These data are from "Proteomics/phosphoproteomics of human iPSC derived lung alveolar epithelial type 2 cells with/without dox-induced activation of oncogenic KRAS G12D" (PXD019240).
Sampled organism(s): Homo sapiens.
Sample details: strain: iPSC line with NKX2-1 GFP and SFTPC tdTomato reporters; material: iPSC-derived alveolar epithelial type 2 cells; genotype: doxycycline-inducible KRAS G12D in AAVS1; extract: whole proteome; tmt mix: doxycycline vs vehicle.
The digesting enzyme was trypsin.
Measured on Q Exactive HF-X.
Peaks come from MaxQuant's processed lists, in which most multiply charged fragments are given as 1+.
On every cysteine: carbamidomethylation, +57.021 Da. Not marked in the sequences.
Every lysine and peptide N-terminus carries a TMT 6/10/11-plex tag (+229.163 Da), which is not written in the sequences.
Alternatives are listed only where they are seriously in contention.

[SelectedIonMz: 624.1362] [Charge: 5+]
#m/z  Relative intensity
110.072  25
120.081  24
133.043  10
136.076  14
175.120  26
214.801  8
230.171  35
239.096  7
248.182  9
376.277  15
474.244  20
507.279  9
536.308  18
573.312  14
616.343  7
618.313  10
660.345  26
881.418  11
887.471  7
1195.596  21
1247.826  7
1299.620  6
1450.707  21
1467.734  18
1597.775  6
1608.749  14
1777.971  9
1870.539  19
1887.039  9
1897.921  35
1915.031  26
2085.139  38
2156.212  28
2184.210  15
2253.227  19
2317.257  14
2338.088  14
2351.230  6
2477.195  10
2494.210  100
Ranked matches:
- LCDSYEIRPGKHLGVCISVANNR, probable
Modified residues: only the fixed ones
Formula: C128[13C]8H224N38[15N]2O39S2
Error: +0.7 ppm
Intensity explained: 42%
Bond coverage: 9 of 22
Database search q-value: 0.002
From protein: Heterogeneous nuclear ribonucleoprotein R (HNRNPR, O43390)
Residues: 225-247
Protein's organism: Homo sapiens
Fragment assignments: 110.072 (imm(H)), 133.043 (imm(C(cam))), 136.076 (imm(Y)), 175.120 (y1), 230.171 (intact tag), 474.244 (y4), 573.312 (y5), 618.313 (b3), 660.345 (y6), 1777.971 (b11), 1887.039 (a12), 1915.031 (b12), 2085.139 (b14), 2156.212 (a15), 2184.210 (b15)